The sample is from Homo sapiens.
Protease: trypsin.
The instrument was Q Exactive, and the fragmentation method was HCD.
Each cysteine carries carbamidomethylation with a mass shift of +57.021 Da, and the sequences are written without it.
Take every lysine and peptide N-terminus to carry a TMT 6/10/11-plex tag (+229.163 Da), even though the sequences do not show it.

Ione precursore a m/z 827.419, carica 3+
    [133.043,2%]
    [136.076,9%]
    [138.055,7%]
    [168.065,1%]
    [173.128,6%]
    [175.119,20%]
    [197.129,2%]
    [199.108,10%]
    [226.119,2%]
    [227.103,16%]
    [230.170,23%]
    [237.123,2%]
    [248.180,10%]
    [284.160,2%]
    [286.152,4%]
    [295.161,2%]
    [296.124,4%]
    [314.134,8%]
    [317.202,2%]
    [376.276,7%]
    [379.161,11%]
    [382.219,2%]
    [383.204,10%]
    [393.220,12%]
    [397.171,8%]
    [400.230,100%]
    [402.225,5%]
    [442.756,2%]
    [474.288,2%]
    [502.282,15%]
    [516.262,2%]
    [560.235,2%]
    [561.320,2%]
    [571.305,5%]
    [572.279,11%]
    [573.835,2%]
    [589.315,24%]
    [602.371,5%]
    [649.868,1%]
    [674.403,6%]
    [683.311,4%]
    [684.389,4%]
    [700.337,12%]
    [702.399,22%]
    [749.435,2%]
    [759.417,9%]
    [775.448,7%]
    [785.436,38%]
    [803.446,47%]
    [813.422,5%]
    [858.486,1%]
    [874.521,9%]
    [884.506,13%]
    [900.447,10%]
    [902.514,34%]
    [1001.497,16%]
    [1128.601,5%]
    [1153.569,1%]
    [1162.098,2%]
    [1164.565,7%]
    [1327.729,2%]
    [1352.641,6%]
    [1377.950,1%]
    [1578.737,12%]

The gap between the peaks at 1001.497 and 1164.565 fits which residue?
Subtraction gives 163.068, which matches the residue mass of tyrosine (Y) (163.063).

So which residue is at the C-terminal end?
R, that is, arginine.

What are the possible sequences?
SGQSLTVPESTYTSIQGDPQR, probability 99%

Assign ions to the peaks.
175.12 -> y1+, 400.23 -> y3+, 572.28 -> y5+, 700.34 -> y6+, 813.42 -> y7+, 900.45 -> y8+, 1001.50 -> y9+, 1164.57 -> y10+, 1352.64 -> y12+, 1578.74 -> y14+, 317.20 -> b1+, 502.28 -> b3+, 589.32 -> b4+, 702.40 -> b5+, 803.45 -> b6+, 902.51 -> b7+, 1128.60 -> b9+, 286.15 -> y2-NH3+, 382.22 -> y3-H2O+, 383.20 -> y3-NH3+, 683.31 -> y6-NH3+, 571.31 -> b4-H2O+, 684.39 -> b5-H2O+, 785.44 -> b6-H2O+, 884.51 -> b7-H2O+, 474.29 -> a3+, 561.32 -> a4+, 674.40 -> a5+, 775.45 -> a6+, 874.52 -> a7+, 197.13 -> internal-VP, 199.11 -> internal-PE-CO, 226.12 -> internal-PQ, 227.10 -> internal-PE, 296.12 -> internal-PES-H2O, 314.13 -> internal-PES, 136.08 -> imm Y, 230.17 -> intact tag

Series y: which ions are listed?
y1, y3, y5, y6, y7, y8, y9, y10, y12 and y14.